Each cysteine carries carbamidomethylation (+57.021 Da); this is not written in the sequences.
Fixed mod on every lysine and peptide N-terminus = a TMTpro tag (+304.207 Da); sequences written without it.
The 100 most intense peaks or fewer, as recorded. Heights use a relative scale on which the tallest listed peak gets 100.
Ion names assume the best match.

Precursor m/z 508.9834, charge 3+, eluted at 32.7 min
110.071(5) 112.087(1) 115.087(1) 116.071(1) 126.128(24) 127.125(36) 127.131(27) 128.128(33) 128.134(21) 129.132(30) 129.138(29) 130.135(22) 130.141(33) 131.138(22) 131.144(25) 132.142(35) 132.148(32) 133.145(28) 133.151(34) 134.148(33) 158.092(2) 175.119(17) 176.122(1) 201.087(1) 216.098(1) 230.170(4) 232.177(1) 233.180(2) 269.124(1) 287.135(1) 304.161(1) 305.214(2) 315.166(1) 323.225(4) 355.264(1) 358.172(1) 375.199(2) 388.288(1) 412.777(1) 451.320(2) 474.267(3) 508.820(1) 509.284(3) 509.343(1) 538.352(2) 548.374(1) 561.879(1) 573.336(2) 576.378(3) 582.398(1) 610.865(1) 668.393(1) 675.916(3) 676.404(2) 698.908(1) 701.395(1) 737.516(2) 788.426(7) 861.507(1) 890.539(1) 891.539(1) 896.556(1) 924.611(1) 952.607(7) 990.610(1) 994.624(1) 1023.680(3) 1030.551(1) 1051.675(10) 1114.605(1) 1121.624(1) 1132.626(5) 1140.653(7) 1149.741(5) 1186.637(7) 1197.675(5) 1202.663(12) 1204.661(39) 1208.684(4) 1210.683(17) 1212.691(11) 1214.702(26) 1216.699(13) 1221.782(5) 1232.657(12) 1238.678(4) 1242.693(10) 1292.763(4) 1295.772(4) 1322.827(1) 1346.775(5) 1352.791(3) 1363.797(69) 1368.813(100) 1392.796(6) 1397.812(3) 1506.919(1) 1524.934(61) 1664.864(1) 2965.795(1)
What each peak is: 175.12 y1 +R, 304.16 y2 +E, 375.20 y3 +A, 474.27 y4 +V, 573.34 y5 +V, 701.40 y6 +Q, 788.43 y7 +S, 737.52 b1 +K, 412.78 b2^2 +S, 952.61 b3 +Q, 1051.68 b4 +V, 1221.78 b6 +VA, 675.92 b7^2 +E, 158.09 y1-NH3, 287.14 y2-NH3, 358.17 y3-NH3, 924.61 a3, 1023.68 a4, 1524.93 precursor, 112.09 imm. R-NH3, 305.21 cleaved tag, 126.13 tag reporter, 127.13 tag reporter, 127.13 tag reporter, 128.13 tag reporter, 128.13 tag reporter, 129.13 tag reporter, 129.14 tag reporter, 130.14 tag reporter, 130.14 tag reporter, 131.14 tag reporter, 131.14 tag reporter, 132.14 tag reporter, 132.15 tag reporter, 133.15 tag reporter, 133.15 tag reporter, 134.15 tag reporter, 176.12 y1 iso1
Shortlist:
* KSQVVAER 90%
Mods: only the fixed ones | Elemental formula: C54[13C]14H119N15[15N]4O19 | Monoisotopic mass: 1523.9281 Da | Precursor error: +0.2 ppm | Intensity explained: 59% | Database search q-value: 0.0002 | From protein: Coronin-6 (Coro6, Q920J3) | Protein's organism: Rattus norvegicus | Order not shown by the fragments: none

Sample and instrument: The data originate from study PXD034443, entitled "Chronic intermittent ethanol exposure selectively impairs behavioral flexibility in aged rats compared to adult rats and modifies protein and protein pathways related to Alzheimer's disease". Sample source (organism): Rattus norvegicus. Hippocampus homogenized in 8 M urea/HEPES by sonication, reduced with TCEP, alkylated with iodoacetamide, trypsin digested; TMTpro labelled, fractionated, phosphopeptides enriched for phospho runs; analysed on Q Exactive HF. Conditions of this sample: material: hippocampus; time: young adult (8 weeks old at start); tmt mix: ethanol gavage and water gavage rats; fraction: 8. Digest: trypsin. Mass spectrometer used: Q Exactive HF.